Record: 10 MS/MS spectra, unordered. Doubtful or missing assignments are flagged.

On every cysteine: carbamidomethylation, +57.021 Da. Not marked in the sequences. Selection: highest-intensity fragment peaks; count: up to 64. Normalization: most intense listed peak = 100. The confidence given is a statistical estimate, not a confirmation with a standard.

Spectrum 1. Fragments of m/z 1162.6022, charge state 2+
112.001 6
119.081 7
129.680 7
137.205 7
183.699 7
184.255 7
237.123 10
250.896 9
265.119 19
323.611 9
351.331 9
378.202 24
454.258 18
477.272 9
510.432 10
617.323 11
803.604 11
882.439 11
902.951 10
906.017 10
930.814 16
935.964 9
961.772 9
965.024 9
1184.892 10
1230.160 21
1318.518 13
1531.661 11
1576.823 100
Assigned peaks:
- y4, 454.26
- y5, 617.32
- b2, 265.12
- b3, 378.20
- b4, 477.27
- a2, 237.12
Candidate: TYLVSGQPLEEIITYYPAMK[+8.0142] 0.90
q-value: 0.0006
From protein: Prostaglandin E synthase 2 (PTGES2, Q9H7Z7)
Neutral mass: 2323.190 Da

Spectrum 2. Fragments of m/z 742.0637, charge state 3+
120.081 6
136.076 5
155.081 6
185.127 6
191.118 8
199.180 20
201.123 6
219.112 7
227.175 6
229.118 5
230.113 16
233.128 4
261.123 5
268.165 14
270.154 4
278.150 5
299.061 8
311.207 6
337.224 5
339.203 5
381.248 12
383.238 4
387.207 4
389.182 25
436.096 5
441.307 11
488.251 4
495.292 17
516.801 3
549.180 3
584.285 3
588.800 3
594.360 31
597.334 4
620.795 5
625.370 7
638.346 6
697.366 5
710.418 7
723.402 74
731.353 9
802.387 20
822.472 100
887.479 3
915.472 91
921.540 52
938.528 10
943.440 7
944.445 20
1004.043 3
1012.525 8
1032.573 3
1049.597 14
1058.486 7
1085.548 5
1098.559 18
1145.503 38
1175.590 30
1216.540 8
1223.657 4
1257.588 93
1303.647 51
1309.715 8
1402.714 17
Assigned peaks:
- y1, 185.13
- y3, 381.25
- y4, 495.29
- y5, 594.36
- y6, 723.40
- y7, 822.47
- y8, 921.54
- y9, 1049.60
- y11, 1309.72
- b2, 219.11
- b6, 731.35
- b7, 802.39
- b8, 915.47
- b9, 1012.53
- b10, 1175.59
- b11, 1303.65
- b12, 1402.71
- y9-NH3, 1032.57
- a2, 191.12
- a8, 887.48
- int(LD-CO), 201.12
- int(LD), 229.12
- int(PY-CO), 233.13
- int(PY), 261.12
- int(PYQ), 389.18
- int(PYQV), 488.25
- imm. F, 120.08
- imm. Y, 136.08
Candidate: AFLDFHALPYQVVEVNPVR[+10.0083] 0.99
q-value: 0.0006
From protein: Prostaglandin E synthase 2 (PTGES2, Q9H7Z7)
Neutral mass: 2223.169 Da

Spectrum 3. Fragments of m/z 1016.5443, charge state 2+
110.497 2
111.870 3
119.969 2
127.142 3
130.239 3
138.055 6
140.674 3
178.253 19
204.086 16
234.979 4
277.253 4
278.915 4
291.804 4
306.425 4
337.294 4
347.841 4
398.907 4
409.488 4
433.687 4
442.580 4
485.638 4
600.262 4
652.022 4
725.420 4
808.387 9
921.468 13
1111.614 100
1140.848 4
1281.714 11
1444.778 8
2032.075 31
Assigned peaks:
- y7, 725.42
- y11, 1111.61
- y13, 1281.71
- y14, 1444.78
- b7, 808.39
- b8, 921.47
- p, 2032.08
Candidate: LPVDYYGIPFAAPTALASR[+10.0083] 0.90
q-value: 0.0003
From protein: Ubiquitin-associated protein 2 (UBAP2, Q5T6F2)
Neutral mass: 2031.074 Da

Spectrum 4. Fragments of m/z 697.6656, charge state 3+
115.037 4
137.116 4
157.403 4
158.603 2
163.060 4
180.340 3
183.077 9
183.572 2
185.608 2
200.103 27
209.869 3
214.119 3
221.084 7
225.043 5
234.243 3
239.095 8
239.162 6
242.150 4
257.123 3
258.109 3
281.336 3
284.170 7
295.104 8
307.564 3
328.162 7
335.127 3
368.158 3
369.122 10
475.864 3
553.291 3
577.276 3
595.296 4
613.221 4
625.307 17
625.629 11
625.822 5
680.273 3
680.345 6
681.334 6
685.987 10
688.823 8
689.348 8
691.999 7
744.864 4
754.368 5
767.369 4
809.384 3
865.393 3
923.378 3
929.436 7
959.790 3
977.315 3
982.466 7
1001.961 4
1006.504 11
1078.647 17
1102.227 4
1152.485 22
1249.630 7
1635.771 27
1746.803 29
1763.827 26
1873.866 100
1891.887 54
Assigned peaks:
- y2, 284.17
- y8, 1006.50
- y9(2+), 553.29
- y11, 1249.63
- y12(2+), 689.35
- y14, 1635.77
- y15, 1763.83
- y16, 1891.89
- b2, 200.10
- b3, 328.16
- y1-H2O, 137.12
- y12-H2O(2+), 680.35
- y13-H2O(2+), 744.86
- y14-H2O(2+), 809.38
- y15-NH3, 1746.80
- y16-H2O, 1873.87
- y17-NH3(2+), 1001.96
- b2-NH3, 183.08
- int(VN), 214.12
- int(QQ), 257.12
- int(QE), 258.11
Candidate: AQQQEEQGSVNDVK[+8.0142]EEEK[+8.0142] 0.90
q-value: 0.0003
From protein: Ribosomal biogenesis protein LAS1L (LAS1L, Q9Y4W2)
Neutral mass: 2089.975 Da

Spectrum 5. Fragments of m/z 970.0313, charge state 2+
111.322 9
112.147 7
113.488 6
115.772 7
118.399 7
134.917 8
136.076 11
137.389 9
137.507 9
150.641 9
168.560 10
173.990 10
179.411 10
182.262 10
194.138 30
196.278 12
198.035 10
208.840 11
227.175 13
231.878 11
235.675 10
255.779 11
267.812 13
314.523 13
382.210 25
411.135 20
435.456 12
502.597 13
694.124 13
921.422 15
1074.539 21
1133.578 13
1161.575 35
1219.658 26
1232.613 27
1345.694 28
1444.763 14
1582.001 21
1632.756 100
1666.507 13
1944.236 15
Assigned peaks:
- y9, 1074.54
- y10, 1161.58
- y11, 1232.61
- y12, 1345.69
- y13, 1444.76
- b4, 382.21
- imm. Y, 136.08
Candidate: LPNGLVIASLENYSPVSR[+10.0083] 0.90
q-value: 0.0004
From protein: Cytochrome b-c1 complex subunit 2, mitochondrial (UQCRC2, P22695)
Neutral mass: 1938.048 Da

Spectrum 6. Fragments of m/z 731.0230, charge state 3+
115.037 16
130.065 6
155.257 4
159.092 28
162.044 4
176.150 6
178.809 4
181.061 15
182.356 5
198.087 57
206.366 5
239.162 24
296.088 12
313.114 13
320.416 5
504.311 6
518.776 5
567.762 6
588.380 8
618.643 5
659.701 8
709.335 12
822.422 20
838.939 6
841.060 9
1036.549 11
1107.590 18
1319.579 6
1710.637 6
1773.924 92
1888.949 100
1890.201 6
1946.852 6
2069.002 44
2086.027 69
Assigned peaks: nothing assigned
Candidate: no peptide assigned
Neutral mass: 2190.047 Da

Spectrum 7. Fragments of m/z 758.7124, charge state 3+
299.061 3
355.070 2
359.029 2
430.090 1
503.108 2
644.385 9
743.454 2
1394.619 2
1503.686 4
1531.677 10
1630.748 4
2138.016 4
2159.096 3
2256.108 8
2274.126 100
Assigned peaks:
- y5, 644.39
- y6, 743.45
- y19, 2159.10
- b13, 1394.62
- b14, 1531.68
- b15, 1630.75
- a14, 1503.69
- p, 2274.13
Candidate: DR[+10.0083]QLQAQDEEGGGHVPER[+10.0083]PK[+8.0142] 0.60
Neutral mass: 2273.115 Da

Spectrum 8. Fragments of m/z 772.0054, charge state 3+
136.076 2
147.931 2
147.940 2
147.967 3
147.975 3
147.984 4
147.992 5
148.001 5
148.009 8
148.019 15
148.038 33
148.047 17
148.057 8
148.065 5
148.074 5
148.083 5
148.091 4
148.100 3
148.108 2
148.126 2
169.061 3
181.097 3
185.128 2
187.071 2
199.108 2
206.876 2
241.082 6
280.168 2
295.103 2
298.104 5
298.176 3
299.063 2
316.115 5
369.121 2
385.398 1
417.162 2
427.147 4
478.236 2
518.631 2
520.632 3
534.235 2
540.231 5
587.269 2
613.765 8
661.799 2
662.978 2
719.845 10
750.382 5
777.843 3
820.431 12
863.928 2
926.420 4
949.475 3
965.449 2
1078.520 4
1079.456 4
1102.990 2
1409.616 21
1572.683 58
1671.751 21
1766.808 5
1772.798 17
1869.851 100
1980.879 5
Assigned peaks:
- y1, 185.13
- y5, 587.27
- y7, 820.43
- y8, 949.48
- y9, 1078.52
- y11(2+), 661.80
- y12, 1409.62
- y13, 1572.68
- y14, 1671.75
- y15, 1772.80
- y16, 1869.85
- b2, 187.07
- b3, 316.12
- y13-H2O(2+), 777.84
- y16-H2O(2+), 926.42
- y17-H2O, 1980.88
- b2-H2O, 169.06
- b3-H2O, 298.10
- b4-H2O, 427.15
- int(PT-H2O), 181.10
- int(PT), 199.11
- int(PTV-H2O), 280.17
- int(PTV), 298.18
- imm. Y, 136.08
Candidate: EGEEPTVYSDEEEPK[+8.0142]DESAR[+10.0083] 0.99
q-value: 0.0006
From protein: Membrane-associated progesterone receptor component 1 (PGRMC1, O00264)
Neutral mass: 2312.994 Da

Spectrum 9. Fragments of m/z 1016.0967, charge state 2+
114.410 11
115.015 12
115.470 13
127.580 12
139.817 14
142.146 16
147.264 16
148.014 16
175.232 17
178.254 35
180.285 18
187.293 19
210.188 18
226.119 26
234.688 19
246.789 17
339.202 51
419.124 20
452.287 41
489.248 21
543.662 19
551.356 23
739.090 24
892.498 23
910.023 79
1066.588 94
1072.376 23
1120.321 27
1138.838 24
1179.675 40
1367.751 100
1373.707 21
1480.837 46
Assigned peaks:
- y10, 1066.59
- y11, 1179.68
- y13, 1367.75
- y14, 1480.84
- y17(2+), 910.02
- b5, 551.36
- int(LPQ), 339.20
- int(LPQL), 452.29
Candidate: VLPQLISTITASVQNPALR[+10.0083] 0.90
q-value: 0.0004
From protein: Stalled ribosome sensor GCN1 (GCN1, Q92616)
Neutral mass: 2030.179 Da

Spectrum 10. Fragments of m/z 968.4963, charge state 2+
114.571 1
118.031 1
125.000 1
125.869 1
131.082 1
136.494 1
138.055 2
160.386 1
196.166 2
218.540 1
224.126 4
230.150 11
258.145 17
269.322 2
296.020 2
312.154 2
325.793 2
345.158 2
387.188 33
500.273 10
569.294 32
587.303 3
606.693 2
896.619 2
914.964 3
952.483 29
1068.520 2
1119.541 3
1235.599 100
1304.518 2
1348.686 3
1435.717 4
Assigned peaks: nothing assigned
Candidate: not identified
Neutral mass: 1934.978 Da

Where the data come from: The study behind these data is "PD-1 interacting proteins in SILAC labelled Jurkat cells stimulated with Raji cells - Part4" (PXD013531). Organism of origin: Homo sapiens. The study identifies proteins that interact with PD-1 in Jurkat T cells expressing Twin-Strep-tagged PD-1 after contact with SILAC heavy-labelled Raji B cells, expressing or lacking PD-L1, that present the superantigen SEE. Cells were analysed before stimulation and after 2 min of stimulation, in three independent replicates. Enzymatic digestion was performed using trypsin. The instrument in this experiment was Orbitrap Fusion Lumos. Charge deconvolution was applied to those fragments whose charge was readable.